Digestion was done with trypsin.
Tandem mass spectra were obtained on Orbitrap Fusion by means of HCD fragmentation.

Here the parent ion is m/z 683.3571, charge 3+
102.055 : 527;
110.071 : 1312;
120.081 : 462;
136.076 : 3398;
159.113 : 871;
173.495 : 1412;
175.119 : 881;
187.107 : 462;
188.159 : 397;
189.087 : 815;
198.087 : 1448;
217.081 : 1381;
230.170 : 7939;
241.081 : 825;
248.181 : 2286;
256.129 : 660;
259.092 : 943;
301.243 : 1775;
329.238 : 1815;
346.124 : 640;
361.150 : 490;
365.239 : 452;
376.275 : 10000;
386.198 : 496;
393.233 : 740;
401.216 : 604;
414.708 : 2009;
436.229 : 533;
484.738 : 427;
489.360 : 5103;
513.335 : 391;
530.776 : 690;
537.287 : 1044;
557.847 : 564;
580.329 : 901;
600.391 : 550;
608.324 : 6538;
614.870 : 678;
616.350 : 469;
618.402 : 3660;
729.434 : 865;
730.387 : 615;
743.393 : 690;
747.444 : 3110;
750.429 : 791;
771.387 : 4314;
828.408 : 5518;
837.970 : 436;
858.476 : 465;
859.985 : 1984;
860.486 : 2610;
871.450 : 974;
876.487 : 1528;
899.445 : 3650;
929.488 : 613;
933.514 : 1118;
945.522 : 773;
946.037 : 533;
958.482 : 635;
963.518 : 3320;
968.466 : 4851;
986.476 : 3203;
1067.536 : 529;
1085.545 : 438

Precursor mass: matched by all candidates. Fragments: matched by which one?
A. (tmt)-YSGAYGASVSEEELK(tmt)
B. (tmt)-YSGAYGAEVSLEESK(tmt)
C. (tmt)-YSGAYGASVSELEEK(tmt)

Select A ((tmt)-YSGAYGASVSEEELK(tmt)). b and y ions matched: 14 for A, 7 for B and 12 for C.

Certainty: 0.99
Ion assignments: y1 at 376.275 | y2 at 489.360 | y3 at 618.402 | y4 at 747.444 | y5 at 876.487 | y6 at 963.518 | b1 at 393.233 | b3 at 537.287 | b4 at 608.324 | b5 at 771.387 | b6 at 828.408 | b7 at 899.445 | b8 at 986.476 | b9 at 1085.545 | y3-H2O at 600.391 | y4-H2O at 729.434 | y5-H2O at 858.476 | b8-H2O at 968.466 | b9-H2O at 1067.536 | a1 at 365.239 | a4 at 580.329 | a5 at 743.393 | a7 at 871.450 | a8 at 958.482 | int(SV-CO) at 159.113 | int(SV) at 187.107 | int(SE-CO) at 189.087 | int(SE) at 217.081 | int(EE-H2O) at 241.081 | int(EE) at 259.092 | int(SEE) at 346.124 | E immonium at 102.055 | Y immonium at 136.076 | intact tag at 230.170